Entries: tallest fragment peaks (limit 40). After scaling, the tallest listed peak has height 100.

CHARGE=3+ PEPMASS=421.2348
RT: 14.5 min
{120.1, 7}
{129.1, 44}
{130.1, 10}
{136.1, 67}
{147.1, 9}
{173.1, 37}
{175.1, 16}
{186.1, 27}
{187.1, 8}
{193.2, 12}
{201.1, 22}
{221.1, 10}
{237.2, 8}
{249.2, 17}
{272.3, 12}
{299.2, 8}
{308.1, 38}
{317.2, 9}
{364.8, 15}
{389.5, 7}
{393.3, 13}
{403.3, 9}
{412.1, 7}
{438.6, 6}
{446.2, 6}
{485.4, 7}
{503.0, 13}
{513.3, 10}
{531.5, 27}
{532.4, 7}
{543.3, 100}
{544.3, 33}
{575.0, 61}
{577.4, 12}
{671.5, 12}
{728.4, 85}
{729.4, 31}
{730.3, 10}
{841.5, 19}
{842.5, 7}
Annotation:
  175.1 y1 +R
  317.2 y3 +AA
  446.2 y4 +E
  543.3 y5 +P
  272.3 y5(2+)
  671.5 y6 +K
  728.4 y7 +G
  364.8 y7(2+)
  841.5 y8 +I
  503.0 y9(2+) +Y
  531.5 y10(2+) +G
  575.0 y11(2+) +S
  201.1 b2 +IS
  299.2 y3-18
  403.3 b4-18
  173.1 a2
  393.3 a4
  136.1 Imm-Y
  729.4 y7 isotope
  842.5 y8 isotope
Best candidate: ISGYIGKPEAAR (confidence 0.99)
PTMs: none; Calculated mass: 1260.6826 Da; Mass error: -0.1 ppm; Bond coverage: 10 of 11; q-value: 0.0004; Measured neutral mass: 1260.683 Da; Stretches of unproven order: none

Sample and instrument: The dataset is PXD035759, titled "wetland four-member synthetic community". Experimental condition: organism: Ruminiclostridium cellulolyticum + Desulfovibrio vulgaris + Methanospirillum hungatei + Methanosaeta concilii; strain: H10 + Hildenborough + JF-1 + GP6; material: cells (quad-culture cell pellet); medium: modified VM medium with 10 g/L cellulose. Protein digestion was performed with trypsin. The spectra come from LTQ Orbitrap Elite, and fragmentation was by HCD. The fragment scans are low resolution (about ±0.5 m/z).